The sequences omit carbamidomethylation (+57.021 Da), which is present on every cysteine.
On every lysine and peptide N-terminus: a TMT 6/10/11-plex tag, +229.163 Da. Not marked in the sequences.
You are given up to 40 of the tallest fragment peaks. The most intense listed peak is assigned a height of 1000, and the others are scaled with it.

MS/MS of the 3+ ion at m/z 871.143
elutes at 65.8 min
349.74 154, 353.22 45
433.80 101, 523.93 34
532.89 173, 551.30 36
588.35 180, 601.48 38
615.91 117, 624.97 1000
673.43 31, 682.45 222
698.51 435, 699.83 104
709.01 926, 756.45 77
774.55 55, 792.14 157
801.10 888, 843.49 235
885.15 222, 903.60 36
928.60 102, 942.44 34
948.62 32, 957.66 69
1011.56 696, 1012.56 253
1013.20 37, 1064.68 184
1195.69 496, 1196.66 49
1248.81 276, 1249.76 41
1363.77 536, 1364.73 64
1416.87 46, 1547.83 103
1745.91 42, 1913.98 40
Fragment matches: y4^2 349.74 | y6^2 433.80 | y8^2 532.89 | b4 588.35 | y3 601.48 | y10-18^2 615.91 | y10^2 624.97 | b13-18^2 673.43 | b13^2 682.45 | y4 698.51 | y12-18^2 699.83 | y12^2 709.01 | b6 756.45 | b15^2 774.55 | y14-18^2 792.14 | y14^2 801.10 | b7 843.49 | y16^2 885.15 | y17^2 928.60 | b19-18^2 948.62 | b19^2 957.66 | b9 1011.56 | y8 1064.68 | b11 1195.69 | b11 13C 1196.66 | y10 1248.81 | y10 13C 1249.76 | b13 1363.77 | b13 13C 1364.73 | y12 1416.87 | b15 1547.83 | b17 1745.91 | b19 1913.98
Peptide call: ESAAPASPAPSPAPSPTPAPPQK
Probability: 0.90
Chemical formula: C111[13C]8H189N27[15N]2O36
Theoretical neutral mass: 2610.4059 Da
Protein: MAP7 domain-containing protein 1 (MAP7D1, Q3KQU3)
Residues: 538-560
Neutral mass: 2610.407 Da

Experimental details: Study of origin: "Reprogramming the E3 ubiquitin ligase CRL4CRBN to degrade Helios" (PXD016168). The analysed material came from Homo sapiens. Conditions of this sample: run type: fraction series; strain: Jurkat; material: cells; health: T-cell acute lymphoblastic leukemia cell line; time: 4 hours; tmt channels: vehicle (DMSO) x3, ALV1 1 µM, ALV2 1 µM; fraction: 23. enzyme=trypsin. These are CID spectra acquired on Orbitrap Fusion Lumos. Fragment masses are of low resolution, good to about 0.5 m/z.